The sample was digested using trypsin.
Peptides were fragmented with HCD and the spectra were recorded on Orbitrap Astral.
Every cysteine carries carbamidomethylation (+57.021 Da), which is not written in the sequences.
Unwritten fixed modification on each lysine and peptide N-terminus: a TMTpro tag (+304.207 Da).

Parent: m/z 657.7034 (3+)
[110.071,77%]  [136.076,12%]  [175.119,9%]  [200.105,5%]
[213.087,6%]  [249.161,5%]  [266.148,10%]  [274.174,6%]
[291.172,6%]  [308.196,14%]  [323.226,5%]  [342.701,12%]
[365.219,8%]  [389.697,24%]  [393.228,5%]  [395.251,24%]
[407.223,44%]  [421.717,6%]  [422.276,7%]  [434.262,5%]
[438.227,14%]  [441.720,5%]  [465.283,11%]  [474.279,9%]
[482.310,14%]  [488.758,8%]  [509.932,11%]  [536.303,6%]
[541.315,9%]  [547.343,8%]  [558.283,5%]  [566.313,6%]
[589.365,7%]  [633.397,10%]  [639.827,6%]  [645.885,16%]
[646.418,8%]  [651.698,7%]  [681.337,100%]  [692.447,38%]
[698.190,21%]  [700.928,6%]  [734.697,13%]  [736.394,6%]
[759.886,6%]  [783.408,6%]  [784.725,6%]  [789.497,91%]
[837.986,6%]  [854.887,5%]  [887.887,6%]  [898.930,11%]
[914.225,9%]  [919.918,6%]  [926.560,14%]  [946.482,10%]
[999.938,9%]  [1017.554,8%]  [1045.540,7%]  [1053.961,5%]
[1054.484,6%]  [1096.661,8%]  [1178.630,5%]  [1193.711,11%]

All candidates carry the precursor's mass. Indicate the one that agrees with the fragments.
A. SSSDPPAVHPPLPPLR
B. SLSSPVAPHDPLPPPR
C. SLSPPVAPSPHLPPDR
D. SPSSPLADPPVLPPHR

Answer A: SSSDPPAVHPPLPPLR. Matched ions (b and y): 13 for A, 1 for B, 1 for C and 1 for D.

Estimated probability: 0.99
Fragment ions: 175.12 y1, 482.31 y4, 692.45 y6, 789.50 y7, 395.25 y7^2, 926.56 y8, 1096.66 y10, 1193.71 y11, 645.89 y12^2, 566.31 b3, 681.34 b4, 946.48 b7, 1045.54 b8, 465.28 y4-NH3, 736.39 b12-H2O^2, 1017.55 a8, 651.70 precursor-H2O^3, 213.09 internal DP, 266.15 internal PPA, 308.20 internal PPL, 365.22 internal PPAV, 110.07 Imm-H